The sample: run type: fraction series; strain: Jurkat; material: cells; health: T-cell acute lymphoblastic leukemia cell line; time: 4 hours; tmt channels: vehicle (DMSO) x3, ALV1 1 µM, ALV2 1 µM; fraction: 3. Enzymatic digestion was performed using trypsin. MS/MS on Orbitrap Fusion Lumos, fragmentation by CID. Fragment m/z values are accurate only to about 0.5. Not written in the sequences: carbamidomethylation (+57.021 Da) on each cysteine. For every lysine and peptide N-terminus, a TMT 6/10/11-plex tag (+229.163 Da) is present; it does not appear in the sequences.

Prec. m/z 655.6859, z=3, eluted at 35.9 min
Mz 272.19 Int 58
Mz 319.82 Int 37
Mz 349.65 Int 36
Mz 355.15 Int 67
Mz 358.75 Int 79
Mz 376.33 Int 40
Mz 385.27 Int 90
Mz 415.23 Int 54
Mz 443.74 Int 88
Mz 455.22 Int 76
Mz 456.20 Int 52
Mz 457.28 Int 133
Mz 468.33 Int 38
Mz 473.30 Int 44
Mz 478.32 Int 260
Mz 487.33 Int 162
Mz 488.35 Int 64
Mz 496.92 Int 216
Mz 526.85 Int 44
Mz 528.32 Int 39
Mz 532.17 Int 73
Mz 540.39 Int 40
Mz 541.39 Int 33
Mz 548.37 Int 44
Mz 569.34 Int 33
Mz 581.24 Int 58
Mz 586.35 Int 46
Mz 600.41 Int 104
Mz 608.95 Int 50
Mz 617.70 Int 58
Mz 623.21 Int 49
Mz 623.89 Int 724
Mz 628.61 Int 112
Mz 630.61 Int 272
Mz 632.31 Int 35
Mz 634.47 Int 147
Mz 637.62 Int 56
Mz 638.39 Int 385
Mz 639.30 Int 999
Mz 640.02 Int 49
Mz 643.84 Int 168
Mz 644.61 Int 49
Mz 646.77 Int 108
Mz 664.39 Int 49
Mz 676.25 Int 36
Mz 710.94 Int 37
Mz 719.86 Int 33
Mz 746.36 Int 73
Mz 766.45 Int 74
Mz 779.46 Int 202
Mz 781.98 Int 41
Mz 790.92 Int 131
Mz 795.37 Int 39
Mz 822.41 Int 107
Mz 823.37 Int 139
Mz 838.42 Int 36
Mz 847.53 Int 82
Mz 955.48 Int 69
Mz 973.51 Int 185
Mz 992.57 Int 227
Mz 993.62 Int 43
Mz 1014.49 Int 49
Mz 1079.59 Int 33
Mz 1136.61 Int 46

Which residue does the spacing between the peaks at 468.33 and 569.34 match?
The distance between the peaks is 101.01, which fits the residue mass of threonine (T), 101.05.

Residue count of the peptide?
It has 16 residues.

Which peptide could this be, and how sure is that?
THTM[+15.9949]LGSPEQPGVIPR, probability 0.99

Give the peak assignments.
{"y2": 272.19, "b4^2": 358.75, "y3": 385.27, "b5^2": 415.23, "b6^2": 443.74, "b2": 468.33, "b7^2": 487.33, "y9^2": 496.92, "y10^2": 540.39, "b3": 569.34, "b9^2": 600.41, "y6": 638.39, "b10^2": 664.39, "y7": 766.45, "b13^2": 790.92, "b14^2": 847.53, "b7-18": 955.48, "b7": 973.51, "y9": 992.57, "y9+i": 993.62, "y10": 1079.59, "y11": 1136.61}

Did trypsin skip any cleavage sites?
No.